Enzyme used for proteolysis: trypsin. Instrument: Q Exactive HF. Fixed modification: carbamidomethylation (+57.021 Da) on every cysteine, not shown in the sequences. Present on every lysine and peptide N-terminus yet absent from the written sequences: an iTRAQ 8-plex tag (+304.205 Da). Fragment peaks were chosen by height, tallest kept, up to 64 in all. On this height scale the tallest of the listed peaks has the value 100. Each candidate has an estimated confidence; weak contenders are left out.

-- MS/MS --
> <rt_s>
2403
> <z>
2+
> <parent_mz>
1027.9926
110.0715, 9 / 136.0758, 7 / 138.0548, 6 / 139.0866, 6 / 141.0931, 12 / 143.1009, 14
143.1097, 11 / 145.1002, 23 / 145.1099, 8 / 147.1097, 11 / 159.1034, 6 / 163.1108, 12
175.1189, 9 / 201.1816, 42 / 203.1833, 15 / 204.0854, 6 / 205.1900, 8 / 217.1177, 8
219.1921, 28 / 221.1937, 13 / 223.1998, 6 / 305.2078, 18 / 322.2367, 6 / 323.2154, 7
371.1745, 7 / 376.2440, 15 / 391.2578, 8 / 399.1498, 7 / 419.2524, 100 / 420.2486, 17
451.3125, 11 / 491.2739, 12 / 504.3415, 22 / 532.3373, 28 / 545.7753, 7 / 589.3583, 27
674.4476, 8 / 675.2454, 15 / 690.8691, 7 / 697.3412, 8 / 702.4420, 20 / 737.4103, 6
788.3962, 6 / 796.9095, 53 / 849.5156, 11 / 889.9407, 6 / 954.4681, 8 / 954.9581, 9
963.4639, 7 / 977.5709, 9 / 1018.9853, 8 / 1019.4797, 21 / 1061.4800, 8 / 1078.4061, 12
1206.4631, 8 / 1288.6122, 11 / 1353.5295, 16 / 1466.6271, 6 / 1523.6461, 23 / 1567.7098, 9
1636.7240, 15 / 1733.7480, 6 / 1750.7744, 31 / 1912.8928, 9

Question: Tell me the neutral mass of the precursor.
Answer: That works out to 2053.971 Da: (m/z − 1.00728) × 2.

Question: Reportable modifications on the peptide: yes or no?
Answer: Nope.

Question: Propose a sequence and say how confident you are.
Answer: NLGLFQSCRPDGEEE (confident)

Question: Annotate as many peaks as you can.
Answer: 419.2524 [b1]; 796.9095 [b11^2]; 532.3373 [b2]; 589.3583 [b3]; 1523.6461 [y13]; 504.3415 [a2]; 1019.4797 [precursor-NH3^2]; 702.4420 [b4]; 1353.5295 [y11]; 675.2454 [y6]; 1636.7240 [y14]; 1078.4061 [y9]; 849.5156 [b5]; 977.5709 [b6]; 1206.4631 [y10]; 1018.9853 [precursor-H2O^2]; 954.4681 [b14^2]; 674.4476 [a4]; 391.2578 [a1]; 399.1498 [int. PDGE]; 690.8691 [b9^2]; 889.9407 [b13^2]; 788.3962 [b11-NH3^2]; 1466.6271 [y12]

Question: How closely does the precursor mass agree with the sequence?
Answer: The error is +1.2 ppm relative to the theoretical m/z of 1027.9914.

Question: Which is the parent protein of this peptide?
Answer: Mitochondrial cytochrome c oxidase subunit VIc (A0A0A0RAJ5), residues 64 to 78.

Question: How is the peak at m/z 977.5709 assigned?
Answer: m/z 977.5709 is assigned as b6, that is, the first 6 residues (NLGLFQ), charge 1+.